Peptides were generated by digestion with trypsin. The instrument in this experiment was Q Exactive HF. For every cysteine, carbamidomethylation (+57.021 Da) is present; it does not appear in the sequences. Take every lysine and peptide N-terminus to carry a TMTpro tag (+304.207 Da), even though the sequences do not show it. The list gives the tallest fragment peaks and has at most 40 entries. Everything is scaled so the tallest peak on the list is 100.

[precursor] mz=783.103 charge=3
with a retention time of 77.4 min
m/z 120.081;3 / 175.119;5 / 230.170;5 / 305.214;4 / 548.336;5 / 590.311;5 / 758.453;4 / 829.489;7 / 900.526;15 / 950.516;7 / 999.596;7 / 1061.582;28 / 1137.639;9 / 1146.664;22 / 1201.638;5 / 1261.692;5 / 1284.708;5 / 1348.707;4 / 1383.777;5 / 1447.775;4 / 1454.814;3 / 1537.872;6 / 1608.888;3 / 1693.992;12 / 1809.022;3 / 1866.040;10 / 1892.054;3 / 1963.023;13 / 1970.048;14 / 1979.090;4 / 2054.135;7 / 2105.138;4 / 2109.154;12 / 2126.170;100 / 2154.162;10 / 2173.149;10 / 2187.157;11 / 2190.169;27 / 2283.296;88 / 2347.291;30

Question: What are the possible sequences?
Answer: SM[Oxidation]DKDFVAATIQAIGR
Est. probability: 99%

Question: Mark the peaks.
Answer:
120.081	immonium F
175.119	y1
305.214	intact tag
590.311	b3-CH4SO
758.453	y7
829.489	y8
900.526	y9
999.596	y10
1137.639	b5-CH4SO
1146.664	y11
1201.638	b5
1261.692	y12
1284.708	b6-CH4SO
1348.707	b6
1383.777	b7-CH4SO
1447.775	b7
1454.814	b8-CH4SO
1693.992	y13
1809.022	y14
1892.054	y15-CH4SO
2347.291	prec